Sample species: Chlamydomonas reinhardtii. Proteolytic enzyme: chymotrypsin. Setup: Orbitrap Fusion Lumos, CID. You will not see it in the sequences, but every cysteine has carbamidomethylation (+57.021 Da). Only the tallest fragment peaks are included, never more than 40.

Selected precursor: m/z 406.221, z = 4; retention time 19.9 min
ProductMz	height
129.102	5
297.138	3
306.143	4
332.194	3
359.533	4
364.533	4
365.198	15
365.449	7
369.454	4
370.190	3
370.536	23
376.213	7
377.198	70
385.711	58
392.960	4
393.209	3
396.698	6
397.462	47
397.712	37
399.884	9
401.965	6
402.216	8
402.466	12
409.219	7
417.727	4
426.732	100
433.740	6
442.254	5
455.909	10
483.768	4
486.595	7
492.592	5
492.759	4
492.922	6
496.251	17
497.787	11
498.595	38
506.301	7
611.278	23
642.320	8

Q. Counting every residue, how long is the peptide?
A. Length: 13 residues.

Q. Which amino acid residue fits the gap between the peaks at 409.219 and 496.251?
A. The spacing comes out at 87.032. That corresponds to serine (S), residue mass 87.032.

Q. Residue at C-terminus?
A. Phenylalanine (F).

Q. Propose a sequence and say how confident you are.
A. KQLREDLKDSSRF 0.99

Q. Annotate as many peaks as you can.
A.
y3	409.219
y4	496.251
y5	611.278
y5²⁺	306.143
y6²⁺	370.190
y7²⁺	426.732
y11³⁺	455.909
y12³⁺	498.595
b6²⁺	385.711
b7²⁺	442.254
b8²⁺	506.301
b9³⁺	376.213
y5-H2O²⁺	297.138
y7-H2O²⁺	417.727
b6-NH3²⁺	377.198
b7-NH3²⁺	433.740
b8-NH3²⁺	497.787
parent-NH3⁴⁺	401.965
parent-NH3⁴⁺ iso1	402.216
parent-NH3⁴⁺ iso2	402.466

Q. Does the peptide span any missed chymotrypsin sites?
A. After L3 and L7; 2 in total.

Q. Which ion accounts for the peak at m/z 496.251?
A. Ion y4 is the peak at m/z 496.251: the last 4 residues (SSRF), charge 1+.

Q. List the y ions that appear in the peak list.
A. y3, y4, y5, y6, y7, y11 and y12.